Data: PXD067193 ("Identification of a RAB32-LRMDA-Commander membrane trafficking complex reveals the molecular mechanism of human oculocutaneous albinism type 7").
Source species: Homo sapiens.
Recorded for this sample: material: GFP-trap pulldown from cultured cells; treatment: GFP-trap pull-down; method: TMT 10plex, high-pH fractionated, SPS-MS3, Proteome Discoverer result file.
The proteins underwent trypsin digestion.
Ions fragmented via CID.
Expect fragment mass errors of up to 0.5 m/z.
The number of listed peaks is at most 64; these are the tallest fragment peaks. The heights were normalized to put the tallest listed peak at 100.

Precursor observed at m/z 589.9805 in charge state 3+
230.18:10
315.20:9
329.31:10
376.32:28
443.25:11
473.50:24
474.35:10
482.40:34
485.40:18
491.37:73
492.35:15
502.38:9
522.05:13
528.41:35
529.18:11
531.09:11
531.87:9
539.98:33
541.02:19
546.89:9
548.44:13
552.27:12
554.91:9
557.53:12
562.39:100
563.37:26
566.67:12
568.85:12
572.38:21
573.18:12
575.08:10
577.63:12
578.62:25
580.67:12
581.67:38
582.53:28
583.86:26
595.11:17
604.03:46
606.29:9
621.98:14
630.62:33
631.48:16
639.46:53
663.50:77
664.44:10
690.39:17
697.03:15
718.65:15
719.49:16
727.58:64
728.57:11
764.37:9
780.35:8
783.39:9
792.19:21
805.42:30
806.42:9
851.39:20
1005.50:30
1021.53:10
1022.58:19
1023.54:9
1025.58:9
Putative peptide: NAEQYK[TMT6plex]DQADK[TMT6plex] (very strong)
Molecular formula: C70[13C]8H124N18[15N]2O26
Theoretical neutral mass: 1766.9205 Da
Intensity explained: 58%
Bond coverage: 10 of 10
Source protein: Myosin-9 (MYH9, P35579)
Protein positions: 1857-1867
Taxon: Homo sapiens
Observed mass: 1766.920 Da
Order taken from the database: none
Interpreted peaks: y3 at 562.39; y7^2 at 663.50; y2 at 491.37; y8^2 at 727.58; b9^2 at 639.46; b8^2 at 604.03; y6^2 at 581.67; y9^3 at 528.41; b6^2 at 482.40; b9-H2O^2 at 630.62; b7^2 at 539.98; y5 at 805.42; y1 at 376.32; y3 13C at 563.37; y9^2 at 792.19; y4 at 690.39; b10^2 at 697.03; y2 13C at 492.35; y10^3 at 552.27; b4 at 443.25; b3 at 315.20; y5 13C at 806.42; b5 at 606.29